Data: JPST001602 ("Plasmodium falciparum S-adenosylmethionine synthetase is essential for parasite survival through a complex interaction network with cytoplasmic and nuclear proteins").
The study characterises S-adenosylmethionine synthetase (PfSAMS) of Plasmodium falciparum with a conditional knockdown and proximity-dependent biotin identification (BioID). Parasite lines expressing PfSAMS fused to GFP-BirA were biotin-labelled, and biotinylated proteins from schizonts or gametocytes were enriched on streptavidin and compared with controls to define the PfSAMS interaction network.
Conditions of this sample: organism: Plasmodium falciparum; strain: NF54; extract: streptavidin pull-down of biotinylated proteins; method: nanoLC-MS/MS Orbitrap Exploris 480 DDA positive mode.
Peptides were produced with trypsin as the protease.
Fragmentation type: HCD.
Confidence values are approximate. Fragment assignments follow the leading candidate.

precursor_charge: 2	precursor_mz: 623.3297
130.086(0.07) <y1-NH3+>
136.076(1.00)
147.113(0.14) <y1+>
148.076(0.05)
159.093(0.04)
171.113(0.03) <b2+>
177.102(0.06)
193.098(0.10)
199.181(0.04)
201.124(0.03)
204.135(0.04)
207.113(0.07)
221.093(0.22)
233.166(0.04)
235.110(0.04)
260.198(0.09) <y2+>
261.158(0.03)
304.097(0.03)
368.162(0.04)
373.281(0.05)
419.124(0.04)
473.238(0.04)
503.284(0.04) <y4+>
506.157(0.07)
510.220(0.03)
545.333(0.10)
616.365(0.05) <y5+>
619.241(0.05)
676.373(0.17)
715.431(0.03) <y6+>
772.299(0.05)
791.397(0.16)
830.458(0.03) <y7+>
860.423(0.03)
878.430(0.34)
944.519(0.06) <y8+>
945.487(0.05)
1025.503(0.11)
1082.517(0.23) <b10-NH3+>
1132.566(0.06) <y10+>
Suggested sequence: IGMNDVIDQLK (0.99)
Error: +1.1 ppm
Matched intensity: 22%
Backbone bonds with an ion: 9 of 10
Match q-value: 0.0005
Likely interfering peptide: YGFSDMGDIIK (2+, m/z 623.30): b2+ 221.09, b3+ 368.16, y3+ 373.28, y5+ 545.33, y6+ 676.37, y7+ 791.40, y8+ 878.43, y9+ 1025.50